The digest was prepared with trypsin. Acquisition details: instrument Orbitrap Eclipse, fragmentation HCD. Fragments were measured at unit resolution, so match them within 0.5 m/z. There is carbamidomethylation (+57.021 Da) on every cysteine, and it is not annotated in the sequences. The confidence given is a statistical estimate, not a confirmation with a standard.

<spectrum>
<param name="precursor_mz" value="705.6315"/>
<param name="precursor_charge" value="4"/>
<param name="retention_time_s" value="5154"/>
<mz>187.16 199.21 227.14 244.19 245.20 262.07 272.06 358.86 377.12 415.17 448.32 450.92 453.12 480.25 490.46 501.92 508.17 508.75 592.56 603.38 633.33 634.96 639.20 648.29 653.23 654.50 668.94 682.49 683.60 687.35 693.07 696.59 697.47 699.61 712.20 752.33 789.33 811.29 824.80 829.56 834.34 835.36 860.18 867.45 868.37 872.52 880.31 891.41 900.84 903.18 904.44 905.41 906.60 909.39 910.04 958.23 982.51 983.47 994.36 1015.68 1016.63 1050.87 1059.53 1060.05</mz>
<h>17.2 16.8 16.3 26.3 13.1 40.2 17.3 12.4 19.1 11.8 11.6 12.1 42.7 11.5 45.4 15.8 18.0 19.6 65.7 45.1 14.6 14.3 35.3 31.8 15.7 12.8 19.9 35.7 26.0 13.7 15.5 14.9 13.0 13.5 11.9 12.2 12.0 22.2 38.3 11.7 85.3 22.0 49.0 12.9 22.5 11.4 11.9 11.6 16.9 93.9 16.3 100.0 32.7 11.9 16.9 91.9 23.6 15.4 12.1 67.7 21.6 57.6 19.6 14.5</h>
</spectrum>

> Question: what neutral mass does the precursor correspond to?
Take the m/z, subtract 1.00728, multiply what remains by 4, and you get 2818.497 Da.

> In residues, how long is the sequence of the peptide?
The peptide has 26 residues.

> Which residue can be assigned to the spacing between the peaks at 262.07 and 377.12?
The residue matching the gap of 115.05 is aspartate (D), residue mass 115.03.

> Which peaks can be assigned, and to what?
y2 at 262.07, y3 at 377.12, b3 at 448.32, b8^2+ at 453.12, b9^2+ at 501.92, y5 at 603.38, y18^3+ at 639.20, b5 at 648.29, y12^2+ at 668.94, b13^2+ at 693.07, y7 at 789.33, y15^2+ at 824.80, b7 at 834.34, b7 13C at 835.36, y16^2+ at 860.18, b16^2+ at 867.45, b17^2+ at 903.18, b8 at 905.41, b8 13C at 906.60, y17^2+ at 909.39, y18^2+ at 958.23, y9 at 1015.68, y9 13C at 1016.63, y20^2+ or b20-18^2+ at 1050.87, b20^2+ at 1059.53

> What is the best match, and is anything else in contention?
RYQAEADAPVALVVHIAPESVLIDSR
Est. probability: 99%